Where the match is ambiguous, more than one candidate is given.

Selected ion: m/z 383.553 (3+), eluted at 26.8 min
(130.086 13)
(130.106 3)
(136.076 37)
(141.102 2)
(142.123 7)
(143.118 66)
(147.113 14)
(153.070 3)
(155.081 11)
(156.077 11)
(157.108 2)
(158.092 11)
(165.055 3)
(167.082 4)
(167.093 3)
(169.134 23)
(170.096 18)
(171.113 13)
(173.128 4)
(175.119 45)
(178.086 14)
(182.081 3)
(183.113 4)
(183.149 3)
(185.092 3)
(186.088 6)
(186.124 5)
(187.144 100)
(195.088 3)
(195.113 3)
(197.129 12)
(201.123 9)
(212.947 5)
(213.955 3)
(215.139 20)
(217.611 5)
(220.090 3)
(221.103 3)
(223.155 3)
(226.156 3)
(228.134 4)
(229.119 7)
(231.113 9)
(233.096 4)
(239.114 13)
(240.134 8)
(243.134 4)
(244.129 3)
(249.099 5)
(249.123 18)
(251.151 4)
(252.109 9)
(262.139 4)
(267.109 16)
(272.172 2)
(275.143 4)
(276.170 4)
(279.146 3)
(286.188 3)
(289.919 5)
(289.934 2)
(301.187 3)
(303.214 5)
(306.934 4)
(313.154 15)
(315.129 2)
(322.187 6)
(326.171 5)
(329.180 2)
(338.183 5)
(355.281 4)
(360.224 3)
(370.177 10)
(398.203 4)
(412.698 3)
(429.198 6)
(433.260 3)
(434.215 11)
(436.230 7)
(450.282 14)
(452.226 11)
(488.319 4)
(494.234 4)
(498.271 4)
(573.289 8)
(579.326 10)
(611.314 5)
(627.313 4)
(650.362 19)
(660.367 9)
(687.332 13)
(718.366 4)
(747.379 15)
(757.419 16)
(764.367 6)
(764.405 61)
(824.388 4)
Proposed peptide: AVTINAEFKR
Posterior probability: 0.99
Runners-up: none close
Intensity explained: 29%
Backbone bonds with an ion: 7 of 9
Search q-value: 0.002
Protein: Cartilage intermediate layer protein (CILP, F7C2J3)
Protein positions: 307-316
Protein's organism: Equus caballus
Observed mass: 1147.637 Da
Peak identities: {"y_1 +R": 175.119, "y_2 +K": 303.214, "y_3 +F": 450.282, "y_4 +E": 579.326, "y_5 +A": 650.362, "y_6 +N": 764.405, "b_2 +AV": 171.113, "y_1-H2O": 157.108, "y_1-NH3": 158.092, "y_2-NH3": 286.188, "y_3-NH3": 433.260, "y_6-NH3": 747.379, "a_2": 143.118, "internal NAE": 315.129, "internal TIN": 329.180}

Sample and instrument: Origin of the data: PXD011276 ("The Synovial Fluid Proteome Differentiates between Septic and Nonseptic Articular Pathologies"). The sample was prepared from Equus caballus. Proteins were subjected to digestion with trypsin. What were the spectra measured on? Q Exactive.